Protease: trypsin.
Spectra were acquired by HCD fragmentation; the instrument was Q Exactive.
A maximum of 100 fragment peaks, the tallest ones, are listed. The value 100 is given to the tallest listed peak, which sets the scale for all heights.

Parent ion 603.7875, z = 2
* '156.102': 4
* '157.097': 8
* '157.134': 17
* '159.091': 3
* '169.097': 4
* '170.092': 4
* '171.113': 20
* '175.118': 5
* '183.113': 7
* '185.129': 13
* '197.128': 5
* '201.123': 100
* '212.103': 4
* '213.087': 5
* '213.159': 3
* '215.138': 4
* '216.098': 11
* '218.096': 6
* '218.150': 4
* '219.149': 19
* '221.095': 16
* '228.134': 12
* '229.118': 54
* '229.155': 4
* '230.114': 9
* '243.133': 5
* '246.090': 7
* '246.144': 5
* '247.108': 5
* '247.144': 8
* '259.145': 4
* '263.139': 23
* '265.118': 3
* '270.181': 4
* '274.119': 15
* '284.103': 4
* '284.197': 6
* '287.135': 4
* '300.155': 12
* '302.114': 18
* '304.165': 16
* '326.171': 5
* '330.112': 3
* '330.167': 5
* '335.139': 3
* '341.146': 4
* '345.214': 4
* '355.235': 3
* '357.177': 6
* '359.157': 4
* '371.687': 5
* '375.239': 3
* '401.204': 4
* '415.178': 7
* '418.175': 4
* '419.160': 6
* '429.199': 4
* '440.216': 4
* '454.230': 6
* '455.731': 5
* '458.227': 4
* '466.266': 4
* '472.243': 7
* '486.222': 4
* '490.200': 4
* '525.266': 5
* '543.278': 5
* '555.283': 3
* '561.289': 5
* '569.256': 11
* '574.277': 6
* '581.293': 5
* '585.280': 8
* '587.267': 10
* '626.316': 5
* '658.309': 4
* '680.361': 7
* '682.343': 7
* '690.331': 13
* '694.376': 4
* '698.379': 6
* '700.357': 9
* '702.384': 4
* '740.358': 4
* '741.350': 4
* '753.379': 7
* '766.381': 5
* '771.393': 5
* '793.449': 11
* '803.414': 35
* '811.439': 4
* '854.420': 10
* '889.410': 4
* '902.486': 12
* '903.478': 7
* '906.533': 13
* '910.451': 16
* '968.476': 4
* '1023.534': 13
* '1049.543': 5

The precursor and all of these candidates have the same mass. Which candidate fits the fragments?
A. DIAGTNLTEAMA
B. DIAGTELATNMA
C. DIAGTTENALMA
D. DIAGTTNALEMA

B; DIAGTELATNMA.

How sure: very strong, 99%
Interpreted peaks: 201.123 = a2; 212.103 = int(AGT-H2O); 221.095 = y2; 229.118 = b2; 230.114 = int(AGT); 287.135 = int(ATN); 300.155 = b3; 335.139 = y3; 357.177 = b4; 359.157 = int(AGTE); 401.204 = int(GTEL); 418.175 = y4-H2O; 419.160 = y4-NH3; 440.216 = b5-H2O; 458.227 = b5; 490.200 = y5-NH3; 569.256 = b6-H2O; 587.267 = b6; 682.343 = b7-H2O; 700.357 = b7; 753.379 = b8-H2O; 771.393 = b8; 854.420 = b9-H2O; 889.410 = y9-H2O; 968.476 = b10-H2O